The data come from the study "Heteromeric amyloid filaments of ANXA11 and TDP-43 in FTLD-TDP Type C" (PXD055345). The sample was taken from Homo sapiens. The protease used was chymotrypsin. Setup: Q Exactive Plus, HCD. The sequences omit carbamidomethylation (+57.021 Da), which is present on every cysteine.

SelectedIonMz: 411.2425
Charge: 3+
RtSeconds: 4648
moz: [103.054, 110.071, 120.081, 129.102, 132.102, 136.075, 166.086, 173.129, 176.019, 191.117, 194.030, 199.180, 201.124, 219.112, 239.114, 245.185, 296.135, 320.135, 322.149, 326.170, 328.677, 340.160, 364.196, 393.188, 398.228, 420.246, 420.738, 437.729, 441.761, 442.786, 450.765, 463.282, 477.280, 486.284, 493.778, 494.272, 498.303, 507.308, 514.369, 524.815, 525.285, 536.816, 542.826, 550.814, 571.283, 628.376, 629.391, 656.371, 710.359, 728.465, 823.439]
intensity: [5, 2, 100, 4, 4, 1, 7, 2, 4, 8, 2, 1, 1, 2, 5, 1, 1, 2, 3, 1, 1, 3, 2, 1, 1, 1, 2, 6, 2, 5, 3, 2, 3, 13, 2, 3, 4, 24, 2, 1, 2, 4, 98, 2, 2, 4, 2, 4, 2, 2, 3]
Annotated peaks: 132.102 y1, 245.185 y2, 514.369 y4, 629.391 y5, 728.465 y6, 442.786 y7^2, 507.308 y8^2, 542.826 y9^2, 219.112 b2, 437.729 b7^2, 494.272 b8^2, 550.814 b9^2, 498.303 y8-18^2, 191.117 a2, 120.081 immonium F
Likeliest peptide: FAERVDRIIL, 99%
PTMs: none
Calculated monoisotopic mass: 1230.7085 Da
Matched intensity: 73%
Precursor neutral mass: 1230.706 Da
Order not shown by the fragments: none